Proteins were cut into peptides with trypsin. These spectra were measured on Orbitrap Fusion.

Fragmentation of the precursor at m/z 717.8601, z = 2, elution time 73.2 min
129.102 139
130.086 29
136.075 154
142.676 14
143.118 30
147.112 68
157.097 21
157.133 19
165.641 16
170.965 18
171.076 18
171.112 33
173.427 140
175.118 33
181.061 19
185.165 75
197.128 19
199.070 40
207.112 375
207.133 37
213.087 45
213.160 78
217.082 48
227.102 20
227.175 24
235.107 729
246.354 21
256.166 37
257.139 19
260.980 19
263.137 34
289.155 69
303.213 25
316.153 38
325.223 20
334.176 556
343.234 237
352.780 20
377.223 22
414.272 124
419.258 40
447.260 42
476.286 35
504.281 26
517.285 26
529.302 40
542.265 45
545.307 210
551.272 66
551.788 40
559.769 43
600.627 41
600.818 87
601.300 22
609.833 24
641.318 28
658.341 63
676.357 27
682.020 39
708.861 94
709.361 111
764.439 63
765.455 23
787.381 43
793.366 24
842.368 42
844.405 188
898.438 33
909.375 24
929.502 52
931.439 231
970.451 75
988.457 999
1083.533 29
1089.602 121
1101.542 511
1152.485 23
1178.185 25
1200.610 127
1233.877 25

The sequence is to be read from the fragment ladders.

The precursor has m/z 717.8601 and charge 2+, which gives a neutral mass of 1433.706 Da.

Take water plus a proton (19.018) as the start and read the y series from the C-terminus:
y1 147.112: +128.094 = K
y3 343.234: +196.122 = a gap that could be P + V
y4 414.272: +71.038 = A
y5 529.302: +115.030 = D
y6 658.341: +129.039 = E
y7 787.381: +129.040 = E
y8 844.405: +57.024 = G
y9 931.439: +87.034 = S
y10 988.457: +57.018 = G
y11 1101.542: +113.085 = L/I
y12 1200.610: +99.068 = V
Mass difference, last y ion to MH+: 234.10 = a gap that could be A + Y, or F + S, or H + P

For the b series, read from the N-terminus and start from a proton (1.007):
b2 235.107: +234.100 = a gap that could be A + Y, or F + S, or H + P
b3 334.176: +99.069 = V
b4 447.260: +113.084 = L/I
b5 504.281: +57.021 = G

What the steps support is [234.100]VLGSGEEDA[196.122]K; they leave the rest open. Leu and Ile weigh the same, so both are written L.

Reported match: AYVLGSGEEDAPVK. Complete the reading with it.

The gap of 234.100 is AY, calculated 234.100.
The gap of 196.122 is PV, calculated 196.121.
Its calculated mass is 1433.704 Da, and the precursor gives 1433.706.

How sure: 99%
Fragment matches:
mz,ion
129.102,y1-H2O
130.086,y1-NH3
136.075,imm. Y
143.118,LG-CO internal
147.112,y1
171.112,LG internal
185.165,VL-CO internal
197.128,PV internal
207.112,a2
213.160,VL internal
235.107,b2
263.137,YV internal
325.223,y3-H2O
334.176,b3
343.234,y3
414.272,y4
447.260,b4
476.286,a5
504.281,b5
529.302,y5
542.265,y11-H2O++
551.272,y11++
641.318,y6-NH3
658.341,y6
708.861,precursor-H2O++
709.361,precursor-H2O++ iso1
787.381,y7
844.405,y8
931.439,y9
970.451,y10-H2O
988.457,y10
1083.533,y11-H2O
1101.542,y11
1200.610,y12